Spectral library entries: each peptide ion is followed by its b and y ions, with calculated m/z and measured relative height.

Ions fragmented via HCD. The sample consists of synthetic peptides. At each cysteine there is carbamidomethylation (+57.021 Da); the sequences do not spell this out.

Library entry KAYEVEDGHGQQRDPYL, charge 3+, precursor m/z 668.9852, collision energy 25
132.102 15 y1
200.139 24 b2
295.165 6 y2
363.203 9 b3
392.218 45 y3
488.746 6 y8^2
492.245 9 b4
507.245 6 y4
515.235 33 b9^2
543.746 15 b10^2
557.275 12 y9^2
585.786 82 y10^2
591.314 12 b5
607.775 15 b11^2
643.300 18 y11^2
671.805 6 b12^2
707.821 21 y12^2
720.356 6 b6
749.855 6 b13^2
757.355 39 y13^2
791.405 12 y6
807.369 58 b14^2
821.876 24 y14^2
835.383 30 b7
855.895 9 b15^2
892.405 9 b8
903.408 91 y15^2
919.463 6 y7
937.427 21 b16^2
938.927 100 y16^2
976.485 42 y8

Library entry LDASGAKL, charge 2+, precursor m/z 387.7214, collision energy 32
132.102 9 y1
229.118 95 b2
260.197 100 y2
300.155 6 b3
331.234 17 y3
388.255 34 y4
444.209 2 b5
475.287 51 y5
546.325 76 y6
643.341 15 b7
661.352 88 y7

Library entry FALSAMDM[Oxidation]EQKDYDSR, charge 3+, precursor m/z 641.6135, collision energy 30
175.119 4 y1
219.113 83 b2
262.151 79 y2
332.197 8 b3
377.178 5 y3
419.229 2 b4
540.241 12 y4
594.253 12 y9^2
651.767 16 y10^2
655.268 12 y5
717.287 29 y11^2
752.806 41 y12^2
783.363 9 y6
796.322 100 y13^2
852.864 69 y14^2
888.382 22 y15^2
911.422 8 y7
1040.464 5 y8
1187.500 3 y9
1302.527 4 y10

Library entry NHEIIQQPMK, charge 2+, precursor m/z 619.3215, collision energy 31
147.113 37 y1
252.109 100 b2
278.153 10 y2
375.206 83 y3
381.152 60 b3
494.236 40 b4
546.269 7 b9^2
562.300 37 y9^2
607.320 23 b5
631.323 27 y5
735.378 17 b6
744.407 47 y6
857.491 80 y7
863.437 27 b7
986.534 83 y8

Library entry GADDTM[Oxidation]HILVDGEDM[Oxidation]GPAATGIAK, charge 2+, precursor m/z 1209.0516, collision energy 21
388.255 5 y4
489.303 16 y5
560.340 11 y6
744.262 11 b7
785.452 5 y9
857.346 58 b8
932.487 32 y10
970.430 26 b9
979.471 11 y19^2
1029.995 37 y20^2
1047.514 16 y11
1069.498 47 b10
1087.509 37 y21^2
1100.480 21 b22^2
1135.999 21 b23^2
1145.022 32 y22^2
1176.557 16 y12
1184.525 100 b11
1233.578 89 y13
1348.605 32 y14
1447.673 21 y15
1485.616 21 b14
1560.757 37 y16

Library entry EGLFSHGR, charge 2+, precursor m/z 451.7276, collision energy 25
175.119 4 y1
187.071 23 b2
228.619 8 y4^2
232.140 22 y2
300.155 20 b3
302.154 30 y5^2
358.696 22 y6^2
369.199 33 y3
387.206 31 y7^2
447.224 2 b4
456.231 100 y4
603.300 76 y5
671.315 2 b6
716.384 8 y6
728.336 1 b7
773.405 5 y7

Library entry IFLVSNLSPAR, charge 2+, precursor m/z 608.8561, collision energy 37
175.119 10 y1
261.160 100 b2
343.209 14 y3
374.244 20 b3
430.241 22 y4
543.325 14 y5
657.368 29 y6
744.400 100 y7
843.468 64 y8
956.552 59 y9
1103.621 11 y10

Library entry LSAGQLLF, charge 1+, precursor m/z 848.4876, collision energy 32
166.086 9 y1
201.123 10 b2
279.170 10 y2
329.182 19 b4
457.241 100 b5
570.325 68 b6
683.409 14 b7

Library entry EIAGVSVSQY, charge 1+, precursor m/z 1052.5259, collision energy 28
243.134 17 b2
310.140 40 y2
314.171 14 b3
371.193 66 b4
397.172 80 y3
470.261 100 b5
496.240 14 y4
557.293 77 b6
583.272 51 y5
656.361 37 b7
682.341 9 y6
739.362 17 y7
743.393 20 b8
810.399 29 y8
871.452 11 b9

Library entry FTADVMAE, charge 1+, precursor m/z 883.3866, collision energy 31
148.060 7 y1
219.098 17 y2
249.123 56 b2
320.160 7 b3
350.138 6 y3
435.187 100 b4
534.256 37 b5
665.296 8 b6

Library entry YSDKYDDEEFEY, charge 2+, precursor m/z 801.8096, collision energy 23
182.081 32 y1
251.103 7 b2
311.124 20 y2
366.130 2 b3
458.192 15 y3
494.225 7 b4
508.696 3 b8^2
573.217 28 b9^2
587.235 4 y4
646.751 29 b10^2
657.288 6 b5
711.273 51 b11^2
716.277 1 y5
772.315 11 b6
887.342 11 b7
1016.384 21 b8
1109.395 3 y8
1145.427 100 b9
1237.490 2 y9
1292.495 66 b10
1352.516 6 y10
1421.538 30 b11
1439.548 3 y11